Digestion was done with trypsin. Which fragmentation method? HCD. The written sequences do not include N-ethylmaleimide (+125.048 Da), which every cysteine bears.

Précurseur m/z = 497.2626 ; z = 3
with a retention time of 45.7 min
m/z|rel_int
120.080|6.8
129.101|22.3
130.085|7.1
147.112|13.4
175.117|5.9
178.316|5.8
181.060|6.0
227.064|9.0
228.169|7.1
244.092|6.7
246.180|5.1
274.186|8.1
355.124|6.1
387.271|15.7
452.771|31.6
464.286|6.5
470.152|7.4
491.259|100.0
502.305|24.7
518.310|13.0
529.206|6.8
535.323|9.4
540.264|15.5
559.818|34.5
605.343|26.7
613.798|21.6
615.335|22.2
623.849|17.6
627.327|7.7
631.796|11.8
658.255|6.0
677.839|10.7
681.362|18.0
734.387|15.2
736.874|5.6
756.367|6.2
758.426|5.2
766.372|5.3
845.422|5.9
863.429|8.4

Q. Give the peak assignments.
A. 120.080 = immonium F, 129.101 = y1-H2O, 130.085 = y1-NH3, 147.112 = y1, 227.064 = b2-NH3, 244.092 = b2, 246.180 = y2, 355.124 = b3-NH3, 452.771 = y8^2, 464.286 = y4, 470.152 = b4-NH3, 491.259 = p-H2O^3, 502.305 = y9^2, 535.323 = y5, 540.264 = b10-H2O^2, 559.818 = y10^2, 613.798 = b11-H2O^2, 615.335 = y11-NH3^2, 623.849 = y11^2, 681.362 = y12^2

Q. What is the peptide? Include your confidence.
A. QDQDVNRVAAFVK
Conf.: 0.99
Not ruled out: none close
Apparently also in the isolation window: KVPGGGMEESMLVR, 3+, precursor 497.25. Ions: 175.117 = y1, 228.169 = b2, 274.186 = y2, 387.271 = y3, 518.310 = y4, 605.343 = y5, 627.327 = b7, 734.387 = y6, 756.367 = b8, 863.429 = y7